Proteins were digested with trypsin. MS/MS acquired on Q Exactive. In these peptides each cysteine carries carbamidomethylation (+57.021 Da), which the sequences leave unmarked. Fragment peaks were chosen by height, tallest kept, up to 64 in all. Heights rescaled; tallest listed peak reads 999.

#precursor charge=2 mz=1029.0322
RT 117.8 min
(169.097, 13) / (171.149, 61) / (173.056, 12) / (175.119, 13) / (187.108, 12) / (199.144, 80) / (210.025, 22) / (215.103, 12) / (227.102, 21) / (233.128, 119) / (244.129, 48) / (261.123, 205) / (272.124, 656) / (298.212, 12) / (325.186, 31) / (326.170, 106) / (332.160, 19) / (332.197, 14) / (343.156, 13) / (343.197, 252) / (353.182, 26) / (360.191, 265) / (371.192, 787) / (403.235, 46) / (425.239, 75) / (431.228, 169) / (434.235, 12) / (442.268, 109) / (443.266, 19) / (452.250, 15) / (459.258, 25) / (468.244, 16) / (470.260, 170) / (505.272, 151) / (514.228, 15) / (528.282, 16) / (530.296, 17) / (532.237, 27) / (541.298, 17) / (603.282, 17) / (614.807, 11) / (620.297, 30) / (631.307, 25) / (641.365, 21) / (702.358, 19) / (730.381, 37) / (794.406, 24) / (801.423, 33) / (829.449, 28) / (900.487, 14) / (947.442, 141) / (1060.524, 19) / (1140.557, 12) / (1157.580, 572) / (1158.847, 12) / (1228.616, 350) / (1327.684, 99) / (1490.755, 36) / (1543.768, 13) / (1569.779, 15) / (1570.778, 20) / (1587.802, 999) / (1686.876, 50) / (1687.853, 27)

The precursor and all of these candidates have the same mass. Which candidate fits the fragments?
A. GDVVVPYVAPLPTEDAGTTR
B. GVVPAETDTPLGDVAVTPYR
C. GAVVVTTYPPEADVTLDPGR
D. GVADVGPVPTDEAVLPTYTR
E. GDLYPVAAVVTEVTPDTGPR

A

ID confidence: 99%
Peak assignments: internal AP = 169.10 | internal VV-CO = 171.15 | b2 = 173.06 | y1 = 175.12 | internal DV-CO = 187.11 | internal VV = 199.14 | internal DV = 215.10 | internal PY-CO = 233.13 | a3 = 244.13 | internal PY = 261.12 | b3 = 272.12 | internal VVV = 298.21 | a4 = 343.20 | b4-H2O = 353.18 | y3-NH3 = 360.19 | b4 = 371.19 | internal PYVA = 431.23 | y4 = 434.24 | a5 = 442.27 | b5-H2O = 452.25 | internal VVPY = 459.26 | b5 = 470.26 | y5 = 505.27 | internal PYVAP = 528.28 | y12²⁺ = 614.81 | y6 = 620.30 | internal PYVAPL = 641.37 | b7 = 730.38 | y15²⁺ = 794.41 | b8 = 829.45 | b9 = 900.49 | y9 = 947.44 | y10 = 1060.52 | y11-NH3 = 1140.56 | y11 = 1157.58 | y12 = 1228.62 | y13 = 1327.68 | y14 = 1490.76 | y15-H2O = 1569.78 | y15-NH3 = 1570.78 | y15 = 1587.80 | y16 = 1686.88